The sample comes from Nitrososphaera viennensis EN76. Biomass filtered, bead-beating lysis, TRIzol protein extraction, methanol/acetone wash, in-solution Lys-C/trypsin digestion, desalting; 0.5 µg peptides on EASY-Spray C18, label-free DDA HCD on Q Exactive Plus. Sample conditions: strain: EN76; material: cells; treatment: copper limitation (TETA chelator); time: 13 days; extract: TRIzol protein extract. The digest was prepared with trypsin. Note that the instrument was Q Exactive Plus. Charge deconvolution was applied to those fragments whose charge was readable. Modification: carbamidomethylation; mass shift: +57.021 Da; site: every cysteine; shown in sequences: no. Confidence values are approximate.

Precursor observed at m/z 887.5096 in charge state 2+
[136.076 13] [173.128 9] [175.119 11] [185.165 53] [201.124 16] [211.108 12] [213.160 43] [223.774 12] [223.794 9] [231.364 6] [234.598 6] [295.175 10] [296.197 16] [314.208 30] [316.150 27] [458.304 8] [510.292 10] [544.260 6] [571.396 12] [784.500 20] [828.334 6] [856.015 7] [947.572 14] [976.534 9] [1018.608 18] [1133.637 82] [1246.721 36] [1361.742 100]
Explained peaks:
175.119	y1 +R
458.304	y4 +AVL
571.396	y5 +L
784.500	y7 +NV
947.572	y8 +Y
1018.608	y9 +A
1133.637	y10 +D
1246.721	y11 +I
1361.742	y12 +D
213.160	b2 +LV
314.208	b3 +T
296.197	b3-18
510.292	b5-18
185.165	a2
173.128	internal VT-28
201.124	internal VT
316.150	internal TVD
136.076	Y immonium
Best match: LVTVDIDAYNVLAVLR (prob. 99%)
Precursor mass error: +0.6 ppm; Bonds covered: 11 of 15; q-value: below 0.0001; Taxon: Nitrososphaera viennensis; Observed mass: 1773.005 Da; Stretches of unproven order: L1-V2, N10-V11, A13-L15